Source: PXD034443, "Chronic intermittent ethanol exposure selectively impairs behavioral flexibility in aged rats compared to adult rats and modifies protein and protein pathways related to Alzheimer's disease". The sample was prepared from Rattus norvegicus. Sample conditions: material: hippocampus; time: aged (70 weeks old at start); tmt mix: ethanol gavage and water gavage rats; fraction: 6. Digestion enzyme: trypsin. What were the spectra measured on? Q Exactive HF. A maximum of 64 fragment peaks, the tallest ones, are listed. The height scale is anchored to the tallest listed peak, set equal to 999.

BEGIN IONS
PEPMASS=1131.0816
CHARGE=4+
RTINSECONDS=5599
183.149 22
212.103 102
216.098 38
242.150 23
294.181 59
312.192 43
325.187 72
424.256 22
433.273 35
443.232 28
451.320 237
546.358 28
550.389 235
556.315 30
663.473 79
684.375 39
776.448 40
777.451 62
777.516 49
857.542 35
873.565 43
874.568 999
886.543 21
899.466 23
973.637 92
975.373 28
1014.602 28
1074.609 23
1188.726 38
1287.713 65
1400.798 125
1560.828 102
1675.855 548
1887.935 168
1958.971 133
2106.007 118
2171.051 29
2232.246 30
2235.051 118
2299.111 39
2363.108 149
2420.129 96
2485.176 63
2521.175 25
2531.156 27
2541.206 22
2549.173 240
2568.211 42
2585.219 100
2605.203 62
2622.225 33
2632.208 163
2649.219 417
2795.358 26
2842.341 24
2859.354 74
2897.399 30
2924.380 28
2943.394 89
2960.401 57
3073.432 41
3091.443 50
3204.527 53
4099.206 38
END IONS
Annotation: 451.320 -> y1 | 550.389 -> y2 | 663.473 -> y3 | 777.516 -> y4 | 874.568 -> y5 | 973.637 -> y6 | 1188.726 -> y8 | 433.273 -> b1 | 886.543 -> b5 | 1014.602 -> b6 | 1287.713 -> b8 | 1400.798 -> b9 | 1560.828 -> b10 | 1675.855 -> b11 | 1887.935 -> b13 | 1958.971 -> b14 | 2106.007 -> b15 | 2235.051 -> b16 | 2363.108 -> b17 | 2420.129 -> b18 | 2549.173 -> b19 | 857.542 -> y5-NH3 | 2171.051 -> b16-CH4SO | 2299.111 -> b17-CH4SO | 2485.176 -> b19-CH4SO | 2531.156 -> b19-H2O | 2632.208 -> b20-H2O | 2842.341 -> b22-H2O | 2897.399 -> b23-CH4SO | 2943.394 -> b23-H2O | 2521.175 -> a19 | 212.103 -> int. PN | 216.098 -> int. QS | 242.150 -> int. LQ | 294.181 -> int. TPL-H2O | 312.192 -> int. TPL | 325.187 -> int. PVQ | 424.256 -> int. VPNI | 443.232 -> int. PLTM | 556.315 -> int. PLTML | 684.375 -> int. PLTMLQ
Putative peptide: [+304.2071]-QTRPVQSWLC[+57.0215]DPDAM[+15.9949]EQGETPLTMLQSQVPNIVK[+304.2071], probability 99%
Chemical formula: C183[13C]14H320N48[15N]4O62S3; Precursor mass error: -0.6 ppm; Intensity explained: 78%; Bonds covered: 21 of 33; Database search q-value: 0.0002; Protein match: Cullin-associated NEDD8-dissociated protein 1 (Cand1, P97536); Location: 404-437; Species: Rattus norvegicus; Precursor neutral mass: 4520.297 Da